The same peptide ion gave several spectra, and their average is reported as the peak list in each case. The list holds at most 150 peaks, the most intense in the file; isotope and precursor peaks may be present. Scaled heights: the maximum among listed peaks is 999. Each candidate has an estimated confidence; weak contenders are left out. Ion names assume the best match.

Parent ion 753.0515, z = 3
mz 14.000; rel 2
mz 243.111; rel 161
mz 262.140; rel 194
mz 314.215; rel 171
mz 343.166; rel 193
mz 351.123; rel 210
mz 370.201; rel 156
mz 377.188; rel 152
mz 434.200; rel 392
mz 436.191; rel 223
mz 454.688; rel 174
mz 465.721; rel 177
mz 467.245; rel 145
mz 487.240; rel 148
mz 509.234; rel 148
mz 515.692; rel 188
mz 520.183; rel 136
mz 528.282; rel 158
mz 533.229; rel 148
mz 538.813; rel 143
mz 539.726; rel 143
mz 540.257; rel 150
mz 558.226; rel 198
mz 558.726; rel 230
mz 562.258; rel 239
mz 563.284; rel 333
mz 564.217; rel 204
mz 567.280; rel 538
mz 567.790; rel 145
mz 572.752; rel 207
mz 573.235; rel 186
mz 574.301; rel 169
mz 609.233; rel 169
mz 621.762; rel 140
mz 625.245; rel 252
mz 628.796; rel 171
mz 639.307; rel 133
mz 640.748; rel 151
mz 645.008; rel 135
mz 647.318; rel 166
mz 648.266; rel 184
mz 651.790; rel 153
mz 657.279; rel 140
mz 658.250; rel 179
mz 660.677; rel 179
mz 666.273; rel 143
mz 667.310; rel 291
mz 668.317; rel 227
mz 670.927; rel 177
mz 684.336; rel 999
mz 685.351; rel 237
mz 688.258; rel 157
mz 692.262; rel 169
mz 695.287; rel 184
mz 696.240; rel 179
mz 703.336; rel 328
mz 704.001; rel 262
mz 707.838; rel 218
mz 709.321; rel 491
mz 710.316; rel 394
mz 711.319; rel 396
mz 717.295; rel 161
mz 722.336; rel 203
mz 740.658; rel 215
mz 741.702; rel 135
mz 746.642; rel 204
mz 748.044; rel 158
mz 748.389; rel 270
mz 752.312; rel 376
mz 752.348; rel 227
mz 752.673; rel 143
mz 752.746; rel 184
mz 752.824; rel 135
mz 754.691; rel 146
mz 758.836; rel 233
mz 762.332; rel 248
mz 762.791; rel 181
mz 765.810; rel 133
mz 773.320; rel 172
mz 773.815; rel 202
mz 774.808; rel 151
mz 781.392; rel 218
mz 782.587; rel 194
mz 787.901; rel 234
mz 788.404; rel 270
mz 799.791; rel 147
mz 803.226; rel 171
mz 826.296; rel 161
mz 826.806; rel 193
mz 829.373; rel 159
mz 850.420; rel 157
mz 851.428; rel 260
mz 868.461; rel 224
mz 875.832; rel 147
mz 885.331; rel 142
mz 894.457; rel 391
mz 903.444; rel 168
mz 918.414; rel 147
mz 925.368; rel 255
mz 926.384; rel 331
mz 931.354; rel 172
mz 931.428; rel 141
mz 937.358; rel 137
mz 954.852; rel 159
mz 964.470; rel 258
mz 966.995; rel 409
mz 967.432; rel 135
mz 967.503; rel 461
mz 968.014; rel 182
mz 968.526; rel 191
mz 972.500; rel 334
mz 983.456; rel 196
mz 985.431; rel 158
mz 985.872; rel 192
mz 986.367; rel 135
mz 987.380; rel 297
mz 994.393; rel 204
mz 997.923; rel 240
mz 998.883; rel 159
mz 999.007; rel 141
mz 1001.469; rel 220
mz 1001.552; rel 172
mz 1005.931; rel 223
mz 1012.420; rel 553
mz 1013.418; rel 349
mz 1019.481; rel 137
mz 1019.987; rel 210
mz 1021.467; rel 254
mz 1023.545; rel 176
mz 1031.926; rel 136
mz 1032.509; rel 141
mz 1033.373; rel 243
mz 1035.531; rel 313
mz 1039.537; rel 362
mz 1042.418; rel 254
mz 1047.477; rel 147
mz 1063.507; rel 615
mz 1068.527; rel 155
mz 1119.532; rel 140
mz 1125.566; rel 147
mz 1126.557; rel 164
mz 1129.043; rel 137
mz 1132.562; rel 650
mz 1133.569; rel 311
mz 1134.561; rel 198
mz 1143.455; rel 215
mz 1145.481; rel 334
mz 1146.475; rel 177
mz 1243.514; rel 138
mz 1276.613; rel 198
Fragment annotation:
b3: 343.166
y4: 467.245
y9-H2O²⁺: 509.234
b6-NH3: 667.310
b6-NH3 13C: 668.317
b6: 684.336
y6-H2O: 685.351
b7: 781.392
y7: 850.420
y16²⁺: 851.428
b8: 894.457
y8: 964.470
y19-NH3²⁺: 999.007
b19-NH3²⁺: 1019.481
b19-NH3²⁺ 13C: 1019.987
b10-NH3: 1021.467
y9: 1035.531
b20²⁺: 1063.507
b11: 1125.566
b11 13C: 1126.557
precursor²⁺: 1129.043
y10: 1132.562
y10 13C: 1133.569
y10 13C2: 1134.561
y12: 1276.613
Top candidate: WGVNVQPLSGSPANFHVYTAL
Confidence: 0.99
Chemical formula: C105H153N27O29 | Explained intensity: 21% | Cleavages seen: 12 of 20 | Order not fixed by the main ion series: W1-V3, N4-V5, G10-S11, F15-V17, Y18-A20

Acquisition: Organism(s): Zea mays. The peptide ions were fragmented by CID.